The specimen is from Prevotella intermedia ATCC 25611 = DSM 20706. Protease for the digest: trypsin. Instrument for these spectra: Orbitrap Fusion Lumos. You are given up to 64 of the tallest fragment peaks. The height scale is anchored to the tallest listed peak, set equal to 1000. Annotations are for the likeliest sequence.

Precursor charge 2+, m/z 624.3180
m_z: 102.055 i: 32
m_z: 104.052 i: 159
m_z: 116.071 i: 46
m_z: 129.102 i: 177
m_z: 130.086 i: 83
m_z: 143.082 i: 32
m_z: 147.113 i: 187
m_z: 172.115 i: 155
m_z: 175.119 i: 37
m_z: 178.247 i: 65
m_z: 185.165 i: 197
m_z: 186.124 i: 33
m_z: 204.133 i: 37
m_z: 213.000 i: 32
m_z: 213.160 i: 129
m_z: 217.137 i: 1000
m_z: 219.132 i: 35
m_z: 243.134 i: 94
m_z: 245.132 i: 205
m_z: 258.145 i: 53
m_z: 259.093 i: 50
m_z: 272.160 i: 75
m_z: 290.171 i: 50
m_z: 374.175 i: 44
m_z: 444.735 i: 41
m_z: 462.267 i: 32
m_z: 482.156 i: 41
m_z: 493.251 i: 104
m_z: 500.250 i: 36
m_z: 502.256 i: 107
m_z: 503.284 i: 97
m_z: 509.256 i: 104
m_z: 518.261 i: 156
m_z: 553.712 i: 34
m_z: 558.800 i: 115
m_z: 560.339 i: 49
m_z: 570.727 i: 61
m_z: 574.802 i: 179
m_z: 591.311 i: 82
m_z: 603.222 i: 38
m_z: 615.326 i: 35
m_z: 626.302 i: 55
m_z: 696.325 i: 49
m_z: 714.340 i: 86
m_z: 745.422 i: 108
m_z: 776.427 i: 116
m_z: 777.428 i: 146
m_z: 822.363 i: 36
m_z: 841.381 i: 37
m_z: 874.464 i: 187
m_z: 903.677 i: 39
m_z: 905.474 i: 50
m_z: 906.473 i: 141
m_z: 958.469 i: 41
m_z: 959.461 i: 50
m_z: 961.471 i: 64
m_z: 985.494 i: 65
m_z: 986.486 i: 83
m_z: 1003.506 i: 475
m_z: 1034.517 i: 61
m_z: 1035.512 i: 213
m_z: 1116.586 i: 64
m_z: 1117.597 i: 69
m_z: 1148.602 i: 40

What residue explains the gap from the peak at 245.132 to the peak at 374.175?
The peaks are 129.043 apart, matching glutamate (E) with residue mass 129.043.

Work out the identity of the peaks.
- 147.113: y1 +K
- 503.284: y4 +NLE
- 745.422: y6 +NK
- 874.464: y7 +E
- 1003.506: y8 +E
- 502.256: y8^2
- 1116.586: y9 +I
- 558.800: y9^2
- 245.132: b2 +MI
- 374.175: b3 +E
- 129.102: y1-18
- 130.086: y1-17
- 258.145: y2-18
- 985.494: y8-18
- 986.486: y8-17
- 493.251: y8-18^2
- 841.381: b7-18
- 217.137: a2
- 243.134: int IE
- 259.093: int EE
- 102.055: imm. E
- 104.052: imm. M
- 1117.597: y9 13C

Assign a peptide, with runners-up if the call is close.
1. MIEENKNLEK | secure

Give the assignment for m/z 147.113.
m/z 147.113 is due to y1, that is, the last residue (K), charge 1+.

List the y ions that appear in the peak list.
y1, y4, y6, y7, y8 and y9.

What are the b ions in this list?
b2 and b3.